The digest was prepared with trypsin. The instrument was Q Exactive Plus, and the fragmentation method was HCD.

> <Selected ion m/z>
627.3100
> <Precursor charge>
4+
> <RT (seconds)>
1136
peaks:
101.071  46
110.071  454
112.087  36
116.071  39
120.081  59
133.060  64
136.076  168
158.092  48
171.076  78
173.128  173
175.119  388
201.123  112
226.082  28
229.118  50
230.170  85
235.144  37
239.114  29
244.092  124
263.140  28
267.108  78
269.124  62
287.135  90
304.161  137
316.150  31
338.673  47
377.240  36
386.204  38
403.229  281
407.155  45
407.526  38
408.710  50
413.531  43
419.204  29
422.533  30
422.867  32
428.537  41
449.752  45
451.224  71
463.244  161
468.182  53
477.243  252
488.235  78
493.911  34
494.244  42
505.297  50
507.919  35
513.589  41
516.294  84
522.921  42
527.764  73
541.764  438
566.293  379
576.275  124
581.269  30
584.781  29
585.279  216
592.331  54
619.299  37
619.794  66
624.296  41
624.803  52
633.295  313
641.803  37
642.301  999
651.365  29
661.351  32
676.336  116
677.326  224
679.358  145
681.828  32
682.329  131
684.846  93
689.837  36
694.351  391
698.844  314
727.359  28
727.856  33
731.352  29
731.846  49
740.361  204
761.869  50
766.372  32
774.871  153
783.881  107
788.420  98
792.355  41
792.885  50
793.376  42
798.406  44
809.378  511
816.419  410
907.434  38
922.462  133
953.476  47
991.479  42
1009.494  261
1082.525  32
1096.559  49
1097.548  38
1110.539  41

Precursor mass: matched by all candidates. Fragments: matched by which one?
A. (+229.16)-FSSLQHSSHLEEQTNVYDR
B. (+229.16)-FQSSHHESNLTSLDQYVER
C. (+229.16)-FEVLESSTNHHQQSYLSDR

B ((+229.16)-FQSSHHESNLTSLDQYVER). A count of matched b and y ions gives 2 for A, 24 for B and 3 for C.

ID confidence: 99%
Interpreted peaks:
* 175.119 = y1 +R
* 304.161 = y2 +E
* 403.229 = y3 +V
* 566.293 = y4 +Y
* 694.351 = y5 +Q
* 809.378 = y6 +D
* 922.462 = y7 +L
* 1009.494 = y8 +S
* 1110.539 = y9 +T
* 377.240 = b1 +(+229.16)-F
* 505.297 = b2 +Q
* 592.331 = b3 +S
* 679.358 = b4 +S
* 816.419 = b5 +H
* 408.710 = b5²⁺
* 953.476 = b6 +H
* 477.243 = b6²⁺
* 1082.525 = b7 +E
* 541.764 = b7²⁺
* 585.279 = b8²⁺ +S
* 642.301 = b9²⁺ +N
* 428.537 = b9³⁺
* 698.844 = b10²⁺ +L
* 792.885 = b12²⁺ +TS
* 158.092 = y1-NH3
* 287.135 = y2-NH3
* 386.204 = y3-NH3
* 676.336 = y5-H2O
* 677.326 = y5-NH3
* 338.673 = y5-H2O²⁺
* 792.355 = y6-NH3
* 991.479 = y8-H2O
* 661.351 = b4-H2O
* 798.406 = b5-H2O
* 576.275 = b8-H2O²⁺
* 633.295 = b9-H2O²⁺
* 689.837 = b10-H2O²⁺
* 740.361 = b11-H2O²⁺
* 783.881 = b12-H2O²⁺
* 651.365 = a4
* 788.420 = a5
* 173.128 = int. SL-CO
* 201.123 = int. SL
* 229.118 = int. LD
* 235.144 = int. YV-CO
* 239.114 = int. HE-CO
* 244.092 = int. DQ
* 263.140 = int. YV
* 267.108 = int. HE
* 316.150 = int. SLD
* 407.155 = int. DQY
* 468.182 = int. HESN
* 101.071 = imm Q
* 110.071 = imm H
* 112.087 = imm R-NH3
* 120.081 = imm F
* 136.076 = imm Y
* 230.170 = cleaved tag